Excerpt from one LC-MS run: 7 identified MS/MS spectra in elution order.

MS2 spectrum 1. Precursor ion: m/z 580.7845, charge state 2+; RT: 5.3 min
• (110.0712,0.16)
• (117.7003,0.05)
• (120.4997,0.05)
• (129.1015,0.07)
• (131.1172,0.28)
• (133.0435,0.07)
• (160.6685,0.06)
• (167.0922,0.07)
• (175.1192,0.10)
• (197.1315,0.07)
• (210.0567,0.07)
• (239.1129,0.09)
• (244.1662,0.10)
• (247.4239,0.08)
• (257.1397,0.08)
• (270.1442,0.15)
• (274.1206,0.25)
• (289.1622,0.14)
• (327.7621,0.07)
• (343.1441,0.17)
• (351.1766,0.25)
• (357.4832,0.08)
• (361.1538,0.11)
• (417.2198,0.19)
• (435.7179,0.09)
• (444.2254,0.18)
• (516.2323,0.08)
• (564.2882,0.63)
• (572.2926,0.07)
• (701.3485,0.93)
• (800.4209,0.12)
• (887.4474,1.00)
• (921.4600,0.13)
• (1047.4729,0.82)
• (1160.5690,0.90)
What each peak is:
175.1192 → y1
289.1622 → y3
417.2198 → y4
564.2882 → y5
701.3485 → y6
351.1766 → y6++
800.4209 → y7
887.4474 → y8
444.2254 → y8++
1047.4729 → y9
274.1206 → b2
361.1538 → b3
435.7179 → y8-NH3++
343.1441 → b3-H2O
1160.5690 → parent
110.0712 → imm H
133.0435 → imm C(cam)
Top candidate: LC(+57.02)SVHFQGGR
Assignment confidence: near certain, 99%
Could also be: none found

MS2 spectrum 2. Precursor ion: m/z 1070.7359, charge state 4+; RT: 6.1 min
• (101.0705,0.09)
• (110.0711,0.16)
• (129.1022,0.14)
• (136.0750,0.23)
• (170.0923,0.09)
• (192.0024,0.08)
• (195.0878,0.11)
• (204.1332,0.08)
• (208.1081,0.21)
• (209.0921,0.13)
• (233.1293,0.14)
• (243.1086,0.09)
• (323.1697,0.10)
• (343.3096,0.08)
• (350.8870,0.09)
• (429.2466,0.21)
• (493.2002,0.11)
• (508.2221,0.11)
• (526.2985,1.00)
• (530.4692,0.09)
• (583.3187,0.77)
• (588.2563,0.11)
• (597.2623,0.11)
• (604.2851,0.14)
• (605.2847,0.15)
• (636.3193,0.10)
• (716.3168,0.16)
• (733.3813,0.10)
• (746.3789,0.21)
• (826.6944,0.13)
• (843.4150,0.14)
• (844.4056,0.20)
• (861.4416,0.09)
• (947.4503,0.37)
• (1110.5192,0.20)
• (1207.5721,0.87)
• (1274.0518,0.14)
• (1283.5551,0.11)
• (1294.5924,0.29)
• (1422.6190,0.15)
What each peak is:
204.1332 → y2
429.2466 → y4
526.2985 → y5
583.3187 → y6
746.3789 → y7
947.4503 → y9
1110.5192 → y10
1207.5721 → y11
604.2851 → y11++
1294.5924 → y12
605.2847 → b6
861.4416 → b8
129.1022 → y1-H2O
208.1081 → b2-H2O
209.0921 → b2-NH3
588.2563 → b6-NH3
716.3168 → b7-NH3
843.4150 → b8-H2O
844.4056 → b8-NH3
101.0705 → a1
195.0878 → internal-HG
243.1086 → internal-NQ
323.1697 → internal-PPQ
493.2002 → internal-QSYN
110.0711 → imm H
136.0750 → imm Y
Top candidate: QPHGGQQKPSYGSGYQSHQGQQQSYNQSPYSNYGPPQGK
Assignment confidence: very likely, 90%
Could also be: none found

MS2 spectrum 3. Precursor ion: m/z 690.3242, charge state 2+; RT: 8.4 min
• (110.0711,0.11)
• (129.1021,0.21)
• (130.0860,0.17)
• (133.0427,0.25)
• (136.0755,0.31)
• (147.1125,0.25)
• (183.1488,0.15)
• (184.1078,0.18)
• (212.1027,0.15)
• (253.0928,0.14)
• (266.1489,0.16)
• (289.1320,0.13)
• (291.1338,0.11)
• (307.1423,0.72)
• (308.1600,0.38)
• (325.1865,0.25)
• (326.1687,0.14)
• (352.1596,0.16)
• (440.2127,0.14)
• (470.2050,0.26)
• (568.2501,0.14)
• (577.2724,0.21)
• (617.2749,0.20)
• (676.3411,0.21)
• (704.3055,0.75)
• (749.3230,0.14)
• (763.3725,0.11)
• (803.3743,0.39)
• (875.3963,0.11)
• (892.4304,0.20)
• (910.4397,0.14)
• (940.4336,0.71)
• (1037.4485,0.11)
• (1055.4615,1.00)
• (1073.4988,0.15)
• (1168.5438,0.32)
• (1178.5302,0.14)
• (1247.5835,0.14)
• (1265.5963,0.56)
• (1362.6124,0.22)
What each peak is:
147.1125 → y1
307.1423 → y2
470.2050 → y3
617.2749 → y4
704.3055 → y5
803.3743 → y6
940.4336 → y7
1055.4615 → y8
1168.5438 → y9
1265.5963 → y10
212.1027 → b2
325.1865 → b3
440.2127 → b4
577.2724 → b5
676.3411 → b6
763.3725 → b7
910.4397 → b8
1073.4988 → b9
129.1021 → y1-H2O
130.0860 → y1-NH3
289.1320 → y2-H2O
1037.4485 → y8-H2O
1247.5835 → y10-H2O
308.1600 → b3-NH3
892.4304 → b8-H2O
184.1078 → a2
253.0928 → internal-DH
326.1687 → internal-PID
352.1596 → internal-DHV
110.0711 → imm H
133.0427 → imm C(cam)
136.0755 → imm Y
Top candidate: NPIDHVSFYC(+57.02)K
Assignment confidence: near certain, 99%
Could also be: none found

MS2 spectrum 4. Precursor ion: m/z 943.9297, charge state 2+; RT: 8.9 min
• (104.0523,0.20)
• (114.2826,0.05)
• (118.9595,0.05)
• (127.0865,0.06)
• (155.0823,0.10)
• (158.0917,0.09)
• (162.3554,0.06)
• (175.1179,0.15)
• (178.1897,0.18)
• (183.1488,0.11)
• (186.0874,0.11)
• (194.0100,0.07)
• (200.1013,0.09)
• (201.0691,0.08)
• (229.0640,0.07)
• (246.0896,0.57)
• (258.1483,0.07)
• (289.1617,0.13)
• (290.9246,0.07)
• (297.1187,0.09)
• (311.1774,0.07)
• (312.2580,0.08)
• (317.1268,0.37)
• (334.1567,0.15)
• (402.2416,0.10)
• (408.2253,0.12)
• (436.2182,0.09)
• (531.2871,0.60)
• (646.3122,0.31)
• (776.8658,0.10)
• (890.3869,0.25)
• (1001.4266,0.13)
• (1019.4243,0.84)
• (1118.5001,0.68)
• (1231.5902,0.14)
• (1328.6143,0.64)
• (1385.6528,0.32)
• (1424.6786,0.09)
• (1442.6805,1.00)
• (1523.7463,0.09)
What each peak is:
175.1179 → y1
289.1617 → y2
402.2416 → y3
531.2871 → y4
646.3122 → y5
890.3869 → y7
1019.4243 → y8
1118.5001 → y9
1231.5902 → y10
1328.6143 → y11
1385.6528 → y12
1442.6805 → y13
246.0896 → b2
317.1268 → b3
158.0917 → y1-NH3
1001.4266 → y8-H2O
1424.6786 → y13-H2O
776.8658 → y14-H2O++
229.0640 → b2-NH3
127.0865 → internal-GP-CO
155.0823 → internal-GP
186.0874 → internal-NA
200.1013 → internal-AQ
104.0523 → imm M
Top candidate: MNAQGGPIVEEDDEINR
Assignment confidence: near certain, 99%
Could also be: none found

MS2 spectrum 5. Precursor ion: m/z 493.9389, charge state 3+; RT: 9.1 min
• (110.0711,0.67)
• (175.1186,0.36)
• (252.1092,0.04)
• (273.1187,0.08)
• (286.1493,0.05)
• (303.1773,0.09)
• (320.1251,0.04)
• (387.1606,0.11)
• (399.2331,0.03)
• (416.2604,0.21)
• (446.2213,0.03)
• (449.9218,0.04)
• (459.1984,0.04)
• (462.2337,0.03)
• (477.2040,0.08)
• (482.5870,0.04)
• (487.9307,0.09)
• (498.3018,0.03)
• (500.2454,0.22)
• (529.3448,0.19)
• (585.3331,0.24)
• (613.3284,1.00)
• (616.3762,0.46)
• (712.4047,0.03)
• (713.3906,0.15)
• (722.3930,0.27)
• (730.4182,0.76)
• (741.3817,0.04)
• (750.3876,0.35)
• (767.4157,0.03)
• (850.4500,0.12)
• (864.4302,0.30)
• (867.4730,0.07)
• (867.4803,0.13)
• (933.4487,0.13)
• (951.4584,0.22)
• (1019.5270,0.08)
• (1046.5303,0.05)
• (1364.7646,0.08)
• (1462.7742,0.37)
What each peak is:
175.1186 → y1
303.1773 → y2
416.2604 → y3
529.3448 → y4
616.3762 → y5
730.4182 → y6
867.4803 → y7
1364.7646 → y11
387.1606 → b3
500.2454 → b4
613.3284 → b5
750.3876 → b6
864.4302 → b7
951.4584 → b8
286.1493 → y2-NH3
399.2331 → y3-NH3
712.4047 → y6-H2O
713.3906 → y6-NH3
850.4500 → y7-NH3
933.4487 → b8-H2O
1046.5303 → b9-H2O
585.3331 → a5
722.3930 → a6
487.9307 → parent-H2O+++
252.1092 → internal-HN
498.3018 → internal-RDLL
110.0711 → imm H
Top candidate: DRDLLHNSLLQR
Assignment confidence: near certain, 99%
Could also be: none found

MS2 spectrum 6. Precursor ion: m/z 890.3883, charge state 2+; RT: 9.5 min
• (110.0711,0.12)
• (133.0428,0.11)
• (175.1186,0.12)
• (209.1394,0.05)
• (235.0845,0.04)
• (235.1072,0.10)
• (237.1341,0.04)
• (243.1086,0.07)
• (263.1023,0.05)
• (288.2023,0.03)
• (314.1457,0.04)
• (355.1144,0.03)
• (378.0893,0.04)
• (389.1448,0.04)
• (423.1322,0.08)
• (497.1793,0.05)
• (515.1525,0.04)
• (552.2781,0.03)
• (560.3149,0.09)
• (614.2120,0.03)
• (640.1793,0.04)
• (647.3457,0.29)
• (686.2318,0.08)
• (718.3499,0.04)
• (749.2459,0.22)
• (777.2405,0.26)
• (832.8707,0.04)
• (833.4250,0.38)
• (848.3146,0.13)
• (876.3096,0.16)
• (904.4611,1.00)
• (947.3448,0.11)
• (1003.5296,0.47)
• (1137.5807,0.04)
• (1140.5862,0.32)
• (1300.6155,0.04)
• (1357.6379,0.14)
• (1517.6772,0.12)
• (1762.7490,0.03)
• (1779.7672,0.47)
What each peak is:
175.1186 → y1
288.2023 → y2
560.3149 → y5
647.3457 → y6
833.4250 → y7
904.4611 → y8
1003.5296 → y9
1140.5862 → y10
1300.6155 → y11
1357.6379 → y12
1517.6772 → y13
832.8707 → y14++
263.1023 → b2
423.1322 → b3
640.1793 → b5
777.2405 → b6
876.3096 → b7
947.3448 → b8
235.1072 → a2
749.2459 → a6
848.3146 → a7
1779.7672 → parent
209.1394 → internal-HV-CO
237.1341 → internal-HV
355.1144 → internal-GC(+57.02)H
378.0893 → internal-C(+57.02)GC(+57.02)
110.0711 → imm H
133.0428 → imm C(cam)
Top candidate: DFC(+57.02)GC(+57.02)HVAWSGSQLR
Assignment confidence: near certain, 99%
Could also be: none found

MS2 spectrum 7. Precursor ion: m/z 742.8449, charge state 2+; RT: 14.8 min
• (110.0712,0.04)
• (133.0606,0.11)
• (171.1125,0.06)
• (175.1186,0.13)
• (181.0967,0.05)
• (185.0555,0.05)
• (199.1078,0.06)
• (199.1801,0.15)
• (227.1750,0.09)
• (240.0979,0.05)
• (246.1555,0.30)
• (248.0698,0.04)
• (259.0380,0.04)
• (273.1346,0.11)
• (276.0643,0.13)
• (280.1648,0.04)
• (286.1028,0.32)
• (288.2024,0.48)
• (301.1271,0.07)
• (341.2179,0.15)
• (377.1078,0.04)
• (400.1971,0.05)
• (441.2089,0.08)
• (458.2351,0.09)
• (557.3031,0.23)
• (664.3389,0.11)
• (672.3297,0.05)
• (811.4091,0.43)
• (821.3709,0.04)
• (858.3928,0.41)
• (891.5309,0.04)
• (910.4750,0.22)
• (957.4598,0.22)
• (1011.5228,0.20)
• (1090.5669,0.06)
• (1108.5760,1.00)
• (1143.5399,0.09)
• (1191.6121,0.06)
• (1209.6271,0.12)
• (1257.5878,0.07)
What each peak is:
175.1186 → y1
288.2024 → y2
664.3389 → y5
811.4091 → y6
910.4750 → y7
1011.5228 → y8
1108.5760 → y9
1209.6271 → y10
276.0643 → b2
377.1078 → b3
1090.5669 → y9-H2O
1191.6121 → y10-H2O
248.0698 → a2
171.1125 → internal-TP-CO
181.0967 → internal-TP-H2O
199.1078 → internal-TP
Top candidate: DC(+57.02)TPTVFNFDIR
Assignment confidence: near certain, 99%
Could also be: none found

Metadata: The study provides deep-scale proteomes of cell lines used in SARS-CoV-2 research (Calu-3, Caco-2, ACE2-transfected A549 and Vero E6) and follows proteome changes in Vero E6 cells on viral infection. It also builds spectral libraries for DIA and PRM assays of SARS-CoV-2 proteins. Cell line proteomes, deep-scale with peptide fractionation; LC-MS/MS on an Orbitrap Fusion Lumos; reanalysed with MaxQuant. Protease: trypsin. Measured on Orbitrap Fusion Lumos.